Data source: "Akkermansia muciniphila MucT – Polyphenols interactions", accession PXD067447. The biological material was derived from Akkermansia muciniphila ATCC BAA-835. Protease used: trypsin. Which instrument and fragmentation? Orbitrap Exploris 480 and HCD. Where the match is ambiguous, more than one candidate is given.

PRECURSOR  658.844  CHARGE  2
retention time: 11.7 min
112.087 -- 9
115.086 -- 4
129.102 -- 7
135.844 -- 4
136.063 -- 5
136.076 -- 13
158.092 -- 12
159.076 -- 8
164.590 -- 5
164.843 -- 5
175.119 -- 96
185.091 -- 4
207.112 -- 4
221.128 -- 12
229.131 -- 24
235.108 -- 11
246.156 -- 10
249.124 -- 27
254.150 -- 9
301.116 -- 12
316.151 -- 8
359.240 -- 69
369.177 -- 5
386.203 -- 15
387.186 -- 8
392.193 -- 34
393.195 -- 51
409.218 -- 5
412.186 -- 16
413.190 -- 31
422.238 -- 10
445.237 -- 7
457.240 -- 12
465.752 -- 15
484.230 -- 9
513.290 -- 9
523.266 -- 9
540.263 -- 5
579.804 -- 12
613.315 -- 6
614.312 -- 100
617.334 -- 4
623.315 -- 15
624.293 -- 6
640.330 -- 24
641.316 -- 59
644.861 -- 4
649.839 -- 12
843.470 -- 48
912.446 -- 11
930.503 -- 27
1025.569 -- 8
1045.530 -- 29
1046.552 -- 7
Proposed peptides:
- ASLDSPENSKLR (confidence 0.99)
Modifications: none; Monoisotopic mass: 1315.6732 Da; Bond coverage: 6 of 11; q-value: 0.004; Neutral mass: 1315.673 Da
Ion assignments: 175.119 = y1, 843.470 = y7, 422.238 = y7²⁺, 930.503 = y8, 465.752 = y8²⁺, 1045.530 = y9, 523.266 = y9²⁺, 579.804 = y10²⁺, 623.315 = y11²⁺, 159.076 = b2, 387.186 = b4, 158.092 = y1-NH3, 457.240 = y8-NH3²⁺, 614.312 = y11-H2O²⁺, 254.150 = b3-H2O, 369.177 = b4-H2O, 649.839 = prec-H2O²⁺, 185.091 = int SP, 316.151 = int SLD, 112.087 = imm(R-NH3)